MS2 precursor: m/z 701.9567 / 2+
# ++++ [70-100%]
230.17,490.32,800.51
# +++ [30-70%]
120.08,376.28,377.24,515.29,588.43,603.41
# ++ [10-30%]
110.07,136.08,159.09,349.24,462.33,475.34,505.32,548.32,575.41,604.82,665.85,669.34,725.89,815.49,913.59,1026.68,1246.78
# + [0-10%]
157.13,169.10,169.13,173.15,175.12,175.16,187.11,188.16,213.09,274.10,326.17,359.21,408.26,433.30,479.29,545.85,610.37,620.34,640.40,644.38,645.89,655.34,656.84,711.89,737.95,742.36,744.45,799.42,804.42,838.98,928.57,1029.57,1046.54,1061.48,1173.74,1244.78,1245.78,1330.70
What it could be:
  (tmt)-FIIPDIVK(tmt) [0.99]
Chemical formula: C63[13C]8H117N11[15N]2O15; Theoretical neutral mass: 1401.9001 Da; Explained intensity: 62%; Backbone bonds with an ion: 6 of 7; Neutral mass: 1401.899 Da
Labelled peaks:
y5: 800.51
cleaved tag: 230.17
b2: 490.32
b1: 377.24
b3: 603.41
y1: 376.28
Imm-F: 120.08
y3: 588.43
b5: 815.49
a2: 462.33
y2: 475.34
y6: 913.59
a1: 349.24
y7: 1026.68
a3: 575.41
int IPD: 326.17
b6: 928.57
int PD: 213.09

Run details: Source organism: Mus musculus. Experimental condition: strain: C57BL/6N; sex: male and female mixed in TMT set. The digestion used trypsin. The fragmentation method was HCD, and the measurements were made on Orbitrap Exploris 240.